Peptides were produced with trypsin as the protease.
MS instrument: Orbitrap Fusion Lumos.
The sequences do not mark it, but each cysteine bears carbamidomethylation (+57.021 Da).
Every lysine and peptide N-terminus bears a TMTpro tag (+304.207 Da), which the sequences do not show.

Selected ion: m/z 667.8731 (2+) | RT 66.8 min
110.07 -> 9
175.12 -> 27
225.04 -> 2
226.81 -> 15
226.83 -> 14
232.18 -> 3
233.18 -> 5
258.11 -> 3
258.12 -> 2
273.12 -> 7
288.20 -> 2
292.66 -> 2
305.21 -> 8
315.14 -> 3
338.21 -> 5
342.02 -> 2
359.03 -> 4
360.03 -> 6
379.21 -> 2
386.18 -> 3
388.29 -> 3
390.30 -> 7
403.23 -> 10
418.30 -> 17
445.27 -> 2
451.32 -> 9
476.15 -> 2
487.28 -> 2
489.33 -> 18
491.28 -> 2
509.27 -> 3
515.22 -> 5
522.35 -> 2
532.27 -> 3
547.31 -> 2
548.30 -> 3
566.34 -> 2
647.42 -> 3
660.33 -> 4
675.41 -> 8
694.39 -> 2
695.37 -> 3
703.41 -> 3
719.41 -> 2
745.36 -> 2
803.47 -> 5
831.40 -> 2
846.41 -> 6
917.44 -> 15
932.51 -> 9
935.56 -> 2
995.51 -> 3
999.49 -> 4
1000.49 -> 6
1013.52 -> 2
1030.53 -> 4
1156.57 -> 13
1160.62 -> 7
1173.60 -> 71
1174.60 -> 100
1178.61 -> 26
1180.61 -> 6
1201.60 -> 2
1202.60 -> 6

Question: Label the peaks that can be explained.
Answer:
| m/z | ion |
|---|---|
| 175.12 | y(1) +R |
| 403.23 | y(3) +ID |
| 532.27 | y(4) +E |
| 660.33 | y(5) +Q |
| 846.41 | y(6) +W |
| 917.44 | y(7) +A |
| 418.30 | b(1) +I |
| 489.33 | b(2) +A |
| 675.41 | b(3) +W |
| 803.47 | b(4) +Q |
| 932.51 | b(5) +E |
| 1160.62 | b(7) +ID |
| 273.12 | y(2)-17 |
| 258.12 | y(4)-17(2+) |
| 390.30 | a(1) |
| 647.42 | a(3) |
| 386.18 | internal AWQ |
| 515.22 | internal AWQE |
| 305.21 | cleaved tag |

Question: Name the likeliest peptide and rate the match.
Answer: IAWQEIDR
P(correct): 99%

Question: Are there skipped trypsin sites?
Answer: None were missed.